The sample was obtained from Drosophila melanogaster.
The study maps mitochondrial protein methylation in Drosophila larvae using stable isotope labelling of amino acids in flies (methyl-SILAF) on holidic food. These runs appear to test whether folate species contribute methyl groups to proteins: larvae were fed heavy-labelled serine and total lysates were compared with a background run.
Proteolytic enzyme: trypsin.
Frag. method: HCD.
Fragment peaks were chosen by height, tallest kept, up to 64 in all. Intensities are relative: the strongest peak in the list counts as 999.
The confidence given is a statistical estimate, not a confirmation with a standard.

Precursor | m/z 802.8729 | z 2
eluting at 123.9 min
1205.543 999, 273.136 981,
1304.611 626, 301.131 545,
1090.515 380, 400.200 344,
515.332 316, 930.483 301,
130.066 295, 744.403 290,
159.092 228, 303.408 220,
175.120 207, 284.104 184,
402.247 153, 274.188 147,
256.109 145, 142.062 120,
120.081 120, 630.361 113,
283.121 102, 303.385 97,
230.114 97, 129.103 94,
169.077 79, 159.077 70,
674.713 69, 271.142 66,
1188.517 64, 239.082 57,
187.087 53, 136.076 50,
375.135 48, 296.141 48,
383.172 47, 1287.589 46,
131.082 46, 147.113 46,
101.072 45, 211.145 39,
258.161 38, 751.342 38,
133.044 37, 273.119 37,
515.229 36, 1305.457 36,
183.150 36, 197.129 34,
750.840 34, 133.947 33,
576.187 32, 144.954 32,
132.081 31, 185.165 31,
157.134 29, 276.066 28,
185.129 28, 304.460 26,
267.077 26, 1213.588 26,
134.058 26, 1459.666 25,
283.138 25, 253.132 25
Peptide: NWVDC(+57.02)WNDLQVR
Confidence: 0.99
Chemical formula: C70H101N21O21S
Cleavages seen: 10 of 11
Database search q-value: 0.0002
Protein match: LD43650p (Mtch, Q9V3Y4)
Residues: 270-281
Measured neutral mass: 1603.731 Da
Order not fixed by the main ion series: N1-W2
What each peak is:
y1 +R 175.12
y2 +V 274.19
y3 +Q 402.25
y4 +L 515.33
y5 +D 630.36
y6 +N 744.40
y7 +W 930.48
y8 +C(+57.02) 1090.52
y9 +D 1205.54
y10 +V 1304.61
b2 +NW 301.13
b3 +V 400.20
b4 +D 515.23
y9-17 1188.52
y10-17 1287.59
b2-18 283.12
b2-17 284.10
b3-17 383.17
a2 273.14
internal DC(+57.02) 276.07
internal VDC(+57.02) 375.14
internal DC(+57.02)WN 576.19
Q immonium 101.07
C(cam) immonium 133.04
W immonium 159.09